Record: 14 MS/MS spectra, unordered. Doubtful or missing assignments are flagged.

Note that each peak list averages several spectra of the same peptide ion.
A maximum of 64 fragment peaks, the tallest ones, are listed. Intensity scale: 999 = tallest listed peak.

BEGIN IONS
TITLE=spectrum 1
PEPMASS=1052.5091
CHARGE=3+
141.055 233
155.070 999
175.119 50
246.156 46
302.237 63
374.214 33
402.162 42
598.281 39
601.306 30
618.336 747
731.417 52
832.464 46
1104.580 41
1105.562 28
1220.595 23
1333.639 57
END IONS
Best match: TGNELTLDGATFSAETTLNN(+0.98)GTNTIPFQAR
Conf.: likely, 65%
Close rivals: TGNELTLDGATFSAETTLNNGTN(+0.98)TIPFQAR (long shot, 15%); TGNELTLDGATFSAETTLN(+0.98)NGTNTIPFQAR (long shot, 10%)
The peaks do not settle the modification site.
Ions assigned, taking the likeliest candidate: 618.336 = y5+; 1333.639 = y12+; 731.417 = y6+; 175.119 = y1+; 246.156 = y2+; 832.464 = y7+; 402.162 = b4+; 1104.580 = y10+; 598.281 = b6-H2O+; 374.214 = y3+; 601.306 = y5-NH3+

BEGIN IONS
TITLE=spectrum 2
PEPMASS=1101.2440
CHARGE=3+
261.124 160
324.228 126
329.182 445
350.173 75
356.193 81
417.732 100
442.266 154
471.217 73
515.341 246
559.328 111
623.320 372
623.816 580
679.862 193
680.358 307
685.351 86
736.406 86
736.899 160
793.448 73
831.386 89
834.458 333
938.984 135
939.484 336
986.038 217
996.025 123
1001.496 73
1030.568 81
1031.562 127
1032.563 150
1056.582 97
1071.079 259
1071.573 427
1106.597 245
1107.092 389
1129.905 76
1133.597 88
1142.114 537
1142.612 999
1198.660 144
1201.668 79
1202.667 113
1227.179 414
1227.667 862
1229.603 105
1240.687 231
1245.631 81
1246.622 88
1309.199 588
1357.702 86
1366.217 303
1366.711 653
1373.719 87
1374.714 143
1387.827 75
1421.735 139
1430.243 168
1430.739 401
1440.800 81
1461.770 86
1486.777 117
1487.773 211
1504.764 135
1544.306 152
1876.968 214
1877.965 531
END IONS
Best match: TLNLQDYGIAAGNSANLIILPAEN(+0.98)GFDALRR
Conf.: near certain, 99%
PTMs: deamidation on N24
Ions assigned: 1142.612 = y22++; 1227.667 = y24++; 1366.711 = y26++; 1309.199 = y25++; 623.816 = y11++; 329.182 = b3+; 1071.573 = y20++; 1430.739 = y27++; 1107.092 = y21++; 834.458 = y7+; 680.358 = y12++; 515.341 = y4+; 986.038 = y18++; 736.899 = y13++; 442.266 = b4+; 1544.306 = y29++; 1421.735 = y27-H2O++; 324.228 = int ILP; 1229.603 = y11-NH3+; 417.732 = y7++; 831.386 = b7-NH3+; 1133.597 = y22-H2O++; 1246.622 = y11+; 685.351 = b6+; 1357.702 = y26-H2O++; 356.193 = int NLQ; 793.448 = y14++; 1001.496 = b9-NH3+; 471.217 = int NLQD

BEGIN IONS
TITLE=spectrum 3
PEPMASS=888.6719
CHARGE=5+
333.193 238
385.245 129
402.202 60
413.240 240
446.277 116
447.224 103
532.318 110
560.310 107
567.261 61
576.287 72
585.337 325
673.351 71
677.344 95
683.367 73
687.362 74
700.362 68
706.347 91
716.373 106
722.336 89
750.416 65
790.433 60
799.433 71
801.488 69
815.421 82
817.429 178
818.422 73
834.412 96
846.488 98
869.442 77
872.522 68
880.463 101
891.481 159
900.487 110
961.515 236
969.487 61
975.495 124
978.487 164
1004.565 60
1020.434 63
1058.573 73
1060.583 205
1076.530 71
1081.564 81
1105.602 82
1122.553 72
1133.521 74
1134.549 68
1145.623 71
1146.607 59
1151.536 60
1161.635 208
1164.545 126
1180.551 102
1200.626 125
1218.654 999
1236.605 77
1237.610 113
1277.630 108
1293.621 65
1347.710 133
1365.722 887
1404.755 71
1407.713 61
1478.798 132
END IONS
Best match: TQTTQLATGGQQLNVPGISGPVAAYSVPANIGELTLTLTSEVNK
Conf.: very likely, 90%
PTMs: none
Ions assigned: 1218.654 = y11+; 413.240 = int IGEL; 891.481 = y8+; 1347.710 = y12+; 900.487 = y17++; 447.224 = int YSVP; 677.344 = y6+; 1105.602 = y10+; 576.287 = y5+; 1404.755 = y13+; 673.351 = b6+; 750.416 = y14-H2O++; 1004.565 = y9+; 790.433 = y7+

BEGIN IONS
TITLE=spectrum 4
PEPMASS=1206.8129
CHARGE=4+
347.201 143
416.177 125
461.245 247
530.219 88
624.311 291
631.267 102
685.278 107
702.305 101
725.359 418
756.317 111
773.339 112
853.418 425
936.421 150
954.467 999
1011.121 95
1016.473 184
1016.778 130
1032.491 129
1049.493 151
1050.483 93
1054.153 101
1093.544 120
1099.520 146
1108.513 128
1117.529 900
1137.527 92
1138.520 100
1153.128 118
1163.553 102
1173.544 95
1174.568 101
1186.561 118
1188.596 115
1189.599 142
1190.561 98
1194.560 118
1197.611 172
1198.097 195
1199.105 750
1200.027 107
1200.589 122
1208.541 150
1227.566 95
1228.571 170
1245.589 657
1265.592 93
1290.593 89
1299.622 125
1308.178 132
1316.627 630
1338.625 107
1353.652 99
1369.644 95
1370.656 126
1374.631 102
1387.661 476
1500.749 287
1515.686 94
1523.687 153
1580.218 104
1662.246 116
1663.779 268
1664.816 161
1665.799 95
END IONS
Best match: TDAQNTAAYIGN(+0.98)GDRAETYTGGLKYDAN(+0.98)NIYLAAQYTQTYNATR
Conf.: toss-up, 45%
Close rivals: TDAQNTAAYIGN(+0.98)GDRAETYTGGLKYDANN(+0.98)IYLAAQYTQTYNATR (toss-up, 40%)
The peaks do not settle the modification site.
Ions assigned, taking the likeliest candidate: 954.467 = y8+; 1117.529 = y9+; 1245.589 = y10+; 1316.627 = y11+; 1387.661 = y12+; 853.418 = y7+; 725.359 = y6+; 624.311 = y5+; 1500.749 = y13+; 461.245 = y4+; 1228.571 = y10-NH3+; 1049.493 = b10+; 936.421 = b9+; 1099.520 = y9-H2O+; 347.201 = y3+; 1016.778 = b29+++; 1370.656 = y12-H2O+ M+1; 416.177 = b4+; 773.339 = b8+; 756.317 = b8-NH3+; 685.278 = b7-NH3+; 631.267 = b6+; 1374.631 = b26++; 702.305 = b7+; 1227.566 = y10-H2O+; 1369.644 = y12-H2O+; 1515.686 = b29-H2O++; 1050.483 = b10+ M+1; 530.219 = b5+

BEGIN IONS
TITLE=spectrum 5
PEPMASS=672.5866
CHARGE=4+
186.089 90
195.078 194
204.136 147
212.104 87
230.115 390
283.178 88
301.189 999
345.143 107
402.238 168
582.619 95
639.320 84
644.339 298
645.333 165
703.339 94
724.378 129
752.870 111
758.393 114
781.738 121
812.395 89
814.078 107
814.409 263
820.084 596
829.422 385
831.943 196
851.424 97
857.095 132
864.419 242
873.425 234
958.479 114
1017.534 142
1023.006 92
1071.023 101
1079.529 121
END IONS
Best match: TQDATHGNSLSHRVPGSIGQNQTPGK
Conf.: near certain, 99%
PTMs: none
Ions assigned: 301.189 = y3+; 820.084 = y24+++; 230.115 = b2+; 829.422 = y8+; 644.339 = y6+; 864.419 = b17-H2O++; 873.425 = b17++; 831.943 = y16++; 402.238 = y4+; 645.333 = y6+ M+1; 204.136 = y2+; 1017.534 = y20++; 724.378 = y21+++; 1079.529 = b21++; 781.738 = y23+++; 958.479 = b19++; 752.870 = b14++; 345.143 = b3+; 1071.023 = b21-NH3++; 582.619 = b17+++; 703.339 = b13++; 186.089 = int GQ; 812.395 = y8-NH3+; 283.178 = y3-H2O+; 212.104 = b2-H2O+; 639.320 = b19+++

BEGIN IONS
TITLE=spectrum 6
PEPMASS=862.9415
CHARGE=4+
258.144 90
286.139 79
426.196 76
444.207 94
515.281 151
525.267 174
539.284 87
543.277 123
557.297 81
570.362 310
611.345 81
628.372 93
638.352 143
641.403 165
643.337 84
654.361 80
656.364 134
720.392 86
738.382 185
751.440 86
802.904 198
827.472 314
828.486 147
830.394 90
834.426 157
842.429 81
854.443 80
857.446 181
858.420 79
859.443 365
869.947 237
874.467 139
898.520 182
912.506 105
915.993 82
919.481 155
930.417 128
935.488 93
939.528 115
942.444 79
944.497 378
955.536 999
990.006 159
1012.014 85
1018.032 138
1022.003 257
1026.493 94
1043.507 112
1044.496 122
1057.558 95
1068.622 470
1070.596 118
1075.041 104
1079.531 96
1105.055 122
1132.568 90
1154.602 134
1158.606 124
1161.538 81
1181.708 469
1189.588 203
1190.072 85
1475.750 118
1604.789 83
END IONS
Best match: SVANSQDIDLVVNANAVAYNSSDVKDITADVLK
Conf.: very likely, 90%
PTMs: none
Ions assigned: 869.947 = y16++; 857.446 = y8-NH3+; 834.426 = y15++; 919.481 = y17++; 930.417 = b9+; 1044.496 = b10+ M+1; 1043.507 = b10+; 628.372 = y6-H2O+; 258.144 = b3+; 1012.014 = y19++; 858.420 = precursor-H2O++++

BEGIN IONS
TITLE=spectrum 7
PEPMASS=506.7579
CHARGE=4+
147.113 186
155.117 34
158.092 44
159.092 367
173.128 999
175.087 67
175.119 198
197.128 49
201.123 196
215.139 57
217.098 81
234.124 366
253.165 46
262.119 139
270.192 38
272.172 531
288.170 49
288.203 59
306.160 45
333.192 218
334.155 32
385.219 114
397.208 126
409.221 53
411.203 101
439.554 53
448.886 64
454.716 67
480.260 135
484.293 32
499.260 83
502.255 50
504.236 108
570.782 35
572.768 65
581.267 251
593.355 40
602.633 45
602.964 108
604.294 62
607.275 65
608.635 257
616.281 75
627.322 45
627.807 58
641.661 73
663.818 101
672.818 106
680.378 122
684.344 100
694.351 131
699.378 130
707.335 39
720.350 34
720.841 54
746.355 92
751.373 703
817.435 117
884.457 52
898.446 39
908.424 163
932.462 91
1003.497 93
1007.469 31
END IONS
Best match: TVLRNN(+0.98)AGGHAN(+0.98)HSLFWK
Conf.: toss-up, 60%
Close rivals: TVLRN(+0.98)NAGGHAN(+0.98)HSLFWK (toss-up, 40%)
The peaks do not settle the modification site.
Ions assigned, taking the likeliest candidate: 173.128 = a2+; 159.092 = W immonium; 608.635 = y16+++; 333.192 = y2+; 201.123 = b2+; 147.113 = y1+; 480.260 = y3+; 699.378 = b6+; 680.378 = y5+; 817.435 = y6+; 672.818 = b13++; 663.818 = b13-H2O++; 1003.497 = y8+; 932.462 = y7+; 499.260 = int LRNN(+0.98); 641.661 = y17+++; 448.886 = b13+++; 604.294 = b12++; 627.807 = y11++; 720.841 = y13++; 409.221 = y6++; 884.457 = b9+; 502.255 = y8++; 306.160 = int FW-CO; 707.335 = b14-H2O++; 270.192 = int LR; 570.782 = y9++; 334.155 = int FW

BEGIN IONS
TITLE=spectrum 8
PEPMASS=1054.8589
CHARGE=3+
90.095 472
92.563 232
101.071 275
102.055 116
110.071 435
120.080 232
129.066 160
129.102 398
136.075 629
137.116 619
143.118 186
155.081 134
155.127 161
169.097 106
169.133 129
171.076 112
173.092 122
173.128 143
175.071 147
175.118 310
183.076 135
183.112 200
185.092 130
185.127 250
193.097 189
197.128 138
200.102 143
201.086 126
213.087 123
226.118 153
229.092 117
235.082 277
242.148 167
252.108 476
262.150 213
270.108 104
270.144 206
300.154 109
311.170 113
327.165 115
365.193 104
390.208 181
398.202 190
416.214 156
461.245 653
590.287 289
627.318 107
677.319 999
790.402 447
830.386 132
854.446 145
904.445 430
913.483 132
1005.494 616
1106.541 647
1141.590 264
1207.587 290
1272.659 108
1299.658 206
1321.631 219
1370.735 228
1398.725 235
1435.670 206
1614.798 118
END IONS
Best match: SSLGAVQNRLDSAVTN(+0.98)LNNTTTNLSEAQSR
Conf.: near certain, 98%
PTMs: deamidation on N16
Ions assigned: 677.319 = y6+; 461.245 = y4+; 1106.541 = y10+; 1005.494 = y9+; 790.402 = y7+; 904.445 = y8+; 175.118 = y1+; 1207.587 = y11+; 590.287 = y5+; 101.071 = Q immonium; 1141.590 = b11+; 1398.725 = b14+; 1370.735 = a14+; 1321.631 = y12+; 262.150 = y2+; 1299.658 = b13+; 270.144 = b3-H2O+; 1435.670 = y13+; 398.202 = b5-H2O+; 390.208 = y3+; 242.148 = int LGA; 129.066 = int GA; 416.214 = b5+; 175.071 = b2+; 200.102 = int AQ; 183.076 = int EA-H2O; 913.483 = b9+; 201.086 = int EA; 173.092 = int EA-CO; 1614.798 = b16+; 229.092 = int NN; 102.055 = E immonium; 327.165 = b4-H2O+

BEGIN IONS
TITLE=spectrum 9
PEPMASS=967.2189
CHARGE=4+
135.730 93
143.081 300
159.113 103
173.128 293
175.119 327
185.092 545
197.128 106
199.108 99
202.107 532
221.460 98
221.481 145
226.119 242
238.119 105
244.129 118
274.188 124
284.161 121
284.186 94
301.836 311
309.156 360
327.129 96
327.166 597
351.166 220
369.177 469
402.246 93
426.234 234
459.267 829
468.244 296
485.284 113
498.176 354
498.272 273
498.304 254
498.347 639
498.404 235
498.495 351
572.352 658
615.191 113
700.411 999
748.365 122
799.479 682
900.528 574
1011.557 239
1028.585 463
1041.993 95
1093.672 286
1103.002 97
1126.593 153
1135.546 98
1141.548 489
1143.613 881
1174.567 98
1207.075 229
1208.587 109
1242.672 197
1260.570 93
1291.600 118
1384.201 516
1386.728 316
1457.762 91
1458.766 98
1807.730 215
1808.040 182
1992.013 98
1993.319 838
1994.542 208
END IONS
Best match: T(+79.97)TTVNGGTVHFKGEVVNAAC(+57.02)AVDAGSVDQTVQLGQVR
Conf.: toss-up, 45%
Close rivals: TT(+79.97)TVNGGTVHFKGEVVNAAC(+57.02)AVDAGSVDQTVQLGQVR (long shot, 25%); TTTVNGGT(+79.97)VHFKGEVVNAAC(+57.02)AVDAGSVDQTVQLGQVR (long shot, 10%); TTT(+79.97)VNGGTVHFKGEVVNAAC(+57.02)AVDAGSVDQTVQLGQVR (long shot, 10%)
The peaks do not settle the modification site.
Ions assigned, taking the likeliest candidate: 700.411 = y6+; 1143.613 = y10+; 459.267 = y4+; 799.479 = y7+; 572.352 = y5+; 900.528 = y8+; 185.092 = b2-H3PO4+; 1028.585 = y9+; 175.119 = y1+; 1386.728 = y13+; 226.119 = int GSV-H2O; 1011.557 = y9-NH3+; 1242.672 = y11+; 1126.593 = y10-NH3+; 274.188 = y2+; 244.129 = int GSV; 1458.766 = y14+ M+1; 1260.570 = b25-NH3++; 402.246 = y3+; 1457.762 = y14+

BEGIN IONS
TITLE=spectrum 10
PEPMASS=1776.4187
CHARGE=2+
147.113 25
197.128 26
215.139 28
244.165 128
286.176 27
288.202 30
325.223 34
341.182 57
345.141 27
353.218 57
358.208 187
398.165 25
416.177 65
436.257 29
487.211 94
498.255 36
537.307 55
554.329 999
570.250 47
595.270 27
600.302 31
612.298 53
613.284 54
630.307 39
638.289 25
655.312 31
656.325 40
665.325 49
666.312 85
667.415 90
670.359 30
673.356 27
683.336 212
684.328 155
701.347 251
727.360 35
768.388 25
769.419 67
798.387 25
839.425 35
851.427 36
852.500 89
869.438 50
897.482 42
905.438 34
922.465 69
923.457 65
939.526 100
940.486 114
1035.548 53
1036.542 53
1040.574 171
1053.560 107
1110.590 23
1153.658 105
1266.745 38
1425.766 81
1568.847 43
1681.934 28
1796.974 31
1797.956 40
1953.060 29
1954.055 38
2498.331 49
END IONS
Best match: TIATENAPAAIGPYVQ(+0.98)GVDLGN(+0.98)MIITSGQIPVNPK
Conf.: near certain, 99%
PTMs: deamidation on Q16 and deamidation on N22
Ions assigned: 554.329 = y5+; 701.347 = b7+; 683.336 = b7-H2O+; 358.208 = y3+; 1040.574 = y10+; 684.328 = b7-H2O+ M+1; 244.165 = y2+; 1053.560 = b11+; 1153.658 = y11+; 939.526 = y9+; 667.415 = y6+; 852.500 = y8+; 922.465 = b10-H2O+; 923.457 = b10-H2O+ M+1; 416.177 = int ATEN; 353.218 = int PAAI; 341.182 = y3-NH3+; 537.307 = y5-NH3+; 613.284 = b6-NH3+; 1036.542 = b11-H2O+ M+1; 1035.548 = b11-H2O+; 612.298 = b6-H2O+; 869.438 = b9+; 1797.956 = y17+; 630.307 = b6+; 1266.745 = y12+; 498.255 = b5-H2O+; 851.427 = b9-H2O+; 215.139 = b2+; 673.356 = a7+; 286.176 = b3+; 345.141 = int TEN; 197.128 = b2-H2O+; 147.113 = y1+

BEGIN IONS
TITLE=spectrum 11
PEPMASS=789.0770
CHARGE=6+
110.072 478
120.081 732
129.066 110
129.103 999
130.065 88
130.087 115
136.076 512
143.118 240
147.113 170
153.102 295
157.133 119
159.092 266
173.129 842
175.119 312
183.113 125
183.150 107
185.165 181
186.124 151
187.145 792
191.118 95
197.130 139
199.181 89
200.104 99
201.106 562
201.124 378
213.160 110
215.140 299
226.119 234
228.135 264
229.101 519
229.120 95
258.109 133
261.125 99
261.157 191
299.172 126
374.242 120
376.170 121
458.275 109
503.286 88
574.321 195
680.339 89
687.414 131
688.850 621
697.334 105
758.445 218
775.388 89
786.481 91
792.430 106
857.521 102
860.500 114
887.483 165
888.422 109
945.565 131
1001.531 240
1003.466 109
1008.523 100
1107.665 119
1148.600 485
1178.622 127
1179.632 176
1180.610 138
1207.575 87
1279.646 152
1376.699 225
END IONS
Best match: TIAGEIGSSTMPHKVN(+0.98)PIDFENSEGNLGLSNAVLQHLASKLPVSR
Conf.: long shot, 20%
Close rivals: TIAGEIGSSTMPHKVNPIDFENSEGN(+0.98)LGLSNAVLQHLASKLPVSR (long shot, 20%); TIAGEIGSSTMPHKVNPIDFEN(+0.98)SEGNLGLSNAVLQHLASKLPVSR (long shot, 20%)
The peaks do not settle the modification site.
Ions assigned, taking the likeliest candidate: 187.145 = a2+; 120.081 = F immonium; 110.072 = H immonium; 175.119 = y1+; 215.140 = b2+; 197.130 = b2-H2O+; 258.109 = int AGE; 1107.665 = y10+; 860.500 = y16++; 458.275 = y4+; 857.521 = y8+; 786.481 = y7+

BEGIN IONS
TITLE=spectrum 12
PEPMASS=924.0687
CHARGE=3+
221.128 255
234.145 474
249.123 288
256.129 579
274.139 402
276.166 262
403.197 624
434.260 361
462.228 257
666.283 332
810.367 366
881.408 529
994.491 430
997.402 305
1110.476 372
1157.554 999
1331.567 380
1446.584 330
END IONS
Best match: TATFMPKPMFGDN(+0.98)GSGMHC(+57.02)HMSLSK
Conf.: very likely, 90%
PTMs: deamidation on N13 and carbamidomethylation on C19
Ions assigned: 403.197 = b4-H2O+; 256.129 = b3-H2O+; 234.145 = y2+; 274.139 = b3+; 1331.567 = y12+; 434.260 = y4+; 666.283 = y12++; 1446.584 = y13+; 997.402 = y18++; 249.123 = int TF; 221.128 = int TF-CO

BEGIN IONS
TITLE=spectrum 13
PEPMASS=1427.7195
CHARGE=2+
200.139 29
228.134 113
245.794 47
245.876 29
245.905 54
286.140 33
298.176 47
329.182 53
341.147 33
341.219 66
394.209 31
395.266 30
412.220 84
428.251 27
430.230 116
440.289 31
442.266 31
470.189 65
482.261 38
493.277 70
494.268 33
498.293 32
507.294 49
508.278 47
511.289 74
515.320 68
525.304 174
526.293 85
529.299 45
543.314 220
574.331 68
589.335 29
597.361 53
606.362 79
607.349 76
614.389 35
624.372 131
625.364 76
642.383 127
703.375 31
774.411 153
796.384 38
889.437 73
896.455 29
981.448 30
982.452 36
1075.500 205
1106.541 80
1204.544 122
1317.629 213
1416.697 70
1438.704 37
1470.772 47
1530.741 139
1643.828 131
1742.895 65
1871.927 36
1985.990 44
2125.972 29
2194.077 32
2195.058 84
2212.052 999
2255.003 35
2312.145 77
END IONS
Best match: TTINLVPEN(+0.98)EVLNVLEGEDAETNALR
Conf.: near certain, 99%
PTMs: deamidation on N9
Ions assigned: 543.314 = b5+; 1317.629 = y12+; 1075.500 = y10+; 525.304 = b5-H2O+; 774.411 = y7+; 1530.741 = y14+; 624.372 = b6-H2O+; 1643.828 = y15+; 642.383 = b6+; 1204.544 = y11+; 430.230 = b4+; 228.134 = int IN; 526.293 = b5-NH3+; 2195.058 = y20-H2O+; 412.220 = b4-H2O+; 2312.145 = y21+; 889.437 = y8+; 1416.697 = y13+; 515.320 = a5+; 574.331 = y5+; 341.219 = int INL; 1742.895 = y16+; 329.182 = int TIN; 298.176 = b3-H2O+; 1871.927 = y17+; 614.389 = a6+; 442.266 = int TINL; 440.289 = int INLV; 703.375 = y6+; 200.139 = int IN-CO

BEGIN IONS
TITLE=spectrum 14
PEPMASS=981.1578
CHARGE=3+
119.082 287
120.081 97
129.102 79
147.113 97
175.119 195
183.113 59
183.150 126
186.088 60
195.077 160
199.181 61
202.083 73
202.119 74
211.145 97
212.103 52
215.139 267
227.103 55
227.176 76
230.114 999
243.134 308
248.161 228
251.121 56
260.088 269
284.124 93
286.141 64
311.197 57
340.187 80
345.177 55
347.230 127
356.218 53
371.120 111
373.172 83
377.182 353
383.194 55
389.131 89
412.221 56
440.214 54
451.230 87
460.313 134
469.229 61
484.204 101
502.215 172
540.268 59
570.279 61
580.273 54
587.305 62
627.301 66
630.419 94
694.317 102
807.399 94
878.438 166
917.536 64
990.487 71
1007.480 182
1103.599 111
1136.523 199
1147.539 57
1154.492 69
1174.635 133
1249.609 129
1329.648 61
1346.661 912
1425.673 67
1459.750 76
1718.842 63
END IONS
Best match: TQFMGPEGVANVSLSNIAGESAEGLLVTK plus a sodium ion in place of a proton (+21.982 Da), site not determined
Conf.: very likely, 90%
Ions assigned: 230.114 = b2+; 377.182 = b3+; 248.161 = y2+; 460.313 = y4+; 1174.635 = y12+; 347.230 = y3+; 1103.599 = y11+; 120.081 = F immonium; 147.113 = y1+; 630.419 = y6+; 129.102 = y1-H2O+; 202.119 = a2+; 1154.492 = b11+; 917.536 = y9+; 212.103 = b2-H2O+

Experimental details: The biological material was derived from Escherichia coli. Fragment ions were generated by HCD.